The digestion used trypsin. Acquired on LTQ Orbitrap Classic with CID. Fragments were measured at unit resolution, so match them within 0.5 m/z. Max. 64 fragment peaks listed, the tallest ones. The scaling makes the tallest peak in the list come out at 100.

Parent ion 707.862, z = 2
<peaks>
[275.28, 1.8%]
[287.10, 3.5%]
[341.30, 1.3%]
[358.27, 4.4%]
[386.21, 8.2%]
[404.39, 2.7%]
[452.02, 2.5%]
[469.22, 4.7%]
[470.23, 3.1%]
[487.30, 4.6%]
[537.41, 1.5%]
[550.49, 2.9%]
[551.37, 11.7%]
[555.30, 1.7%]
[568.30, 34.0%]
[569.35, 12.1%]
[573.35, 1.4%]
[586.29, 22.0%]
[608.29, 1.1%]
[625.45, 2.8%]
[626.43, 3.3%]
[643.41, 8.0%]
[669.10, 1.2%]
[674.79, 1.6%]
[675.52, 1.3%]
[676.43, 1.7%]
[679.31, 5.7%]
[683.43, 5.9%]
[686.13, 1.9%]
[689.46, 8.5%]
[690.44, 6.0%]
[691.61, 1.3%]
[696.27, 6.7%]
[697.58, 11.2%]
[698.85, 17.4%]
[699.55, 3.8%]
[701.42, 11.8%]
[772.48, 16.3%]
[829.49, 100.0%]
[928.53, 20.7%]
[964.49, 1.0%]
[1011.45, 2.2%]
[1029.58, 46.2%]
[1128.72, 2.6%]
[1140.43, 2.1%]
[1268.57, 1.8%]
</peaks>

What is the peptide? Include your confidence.
DGNVTVGAPTVEGAK
Match confidence: near certain

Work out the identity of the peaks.
y3: 275.28
y4: 404.39
y7: 701.42
y8: 772.48
y9: 829.49
y10: 928.53
y11: 1029.58
y12: 1128.72
b3: 287.10
b4: 386.21
b5: 487.30
b6: 586.29
b7: 643.41
b11: 1011.45
y7-H2O: 683.43
b5-H2O: 469.22
b6-H2O: 568.30
b7-H2O: 625.45
b7-NH3: 626.43
b8-H2O: 696.27
a4: 358.27
p-H2O(2+): 698.85

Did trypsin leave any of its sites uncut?
None.